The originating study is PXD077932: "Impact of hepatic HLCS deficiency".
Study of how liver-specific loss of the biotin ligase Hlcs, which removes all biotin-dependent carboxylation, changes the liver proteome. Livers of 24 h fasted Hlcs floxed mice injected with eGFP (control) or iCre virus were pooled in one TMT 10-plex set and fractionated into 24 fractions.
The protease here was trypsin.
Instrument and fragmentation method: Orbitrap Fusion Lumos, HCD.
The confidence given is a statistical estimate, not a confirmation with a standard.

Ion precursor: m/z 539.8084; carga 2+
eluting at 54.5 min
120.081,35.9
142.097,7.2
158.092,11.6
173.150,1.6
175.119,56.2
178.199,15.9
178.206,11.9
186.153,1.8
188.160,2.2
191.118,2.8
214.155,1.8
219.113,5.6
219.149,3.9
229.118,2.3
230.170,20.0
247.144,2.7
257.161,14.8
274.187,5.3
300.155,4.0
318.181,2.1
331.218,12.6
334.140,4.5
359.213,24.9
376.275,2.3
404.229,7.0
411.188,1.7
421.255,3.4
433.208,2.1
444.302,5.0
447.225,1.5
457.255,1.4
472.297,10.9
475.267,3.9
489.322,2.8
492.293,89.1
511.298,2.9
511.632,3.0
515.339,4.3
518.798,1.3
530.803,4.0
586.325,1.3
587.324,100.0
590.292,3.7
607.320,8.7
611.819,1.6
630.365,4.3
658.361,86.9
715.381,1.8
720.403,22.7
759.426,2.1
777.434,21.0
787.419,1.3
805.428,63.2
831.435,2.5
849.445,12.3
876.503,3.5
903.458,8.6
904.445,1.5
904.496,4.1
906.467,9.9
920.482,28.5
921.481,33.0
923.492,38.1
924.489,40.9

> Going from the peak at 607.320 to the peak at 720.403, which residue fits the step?
Spacing 113.083 -> leucine or isoleucine (L/I), residue mass 113.084.

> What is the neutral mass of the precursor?
(m/z − 1.00728) × 2 = 1077.602 Da.

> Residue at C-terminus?
R (arginine).

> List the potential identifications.
[+229.1629]-EIDAFVR, secure

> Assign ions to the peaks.
120.081 immonium F, 158.092 y1-NH3, 175.119 y1, 191.118 internal AF-CO, 219.113 internal AF, 219.149 internal FV-CO, 229.118 internal ID, 230.170 intact tag, 247.144 internal FV, 257.161 y2-NH3, 274.187 y2, 300.155 internal IDA, 318.181 internal AFV, 331.218 a1, 334.140 internal DAF, 359.213 b1, 404.229 y3-NH3, 421.255 y3, 433.208 internal DAFV, 444.302 a2, 447.225 internal IDAF, 472.297 b2, 475.267 y4-NH3, 492.293 y4, 530.803 precursor-H2O++, 587.324 b3, 590.292 y5-NH3, 607.320 y5, 630.365 a4, 658.361 b4, 720.403 y6, 777.434 a5, 787.419 b5-H2O, 805.428 b5, 876.503 a6, 904.496 b6

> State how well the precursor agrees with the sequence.
The calculated m/z is 539.8084, so the error is +0.1 ppm.

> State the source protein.
Choline dehydrogenase, mitochondrial (Chdh, Q8BJ64), residues 499 to 505.

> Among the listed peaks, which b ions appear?
b1, b2, b3, b4, b5 and b6.

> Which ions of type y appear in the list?
y1, y2, y3, y4, y5 and y6.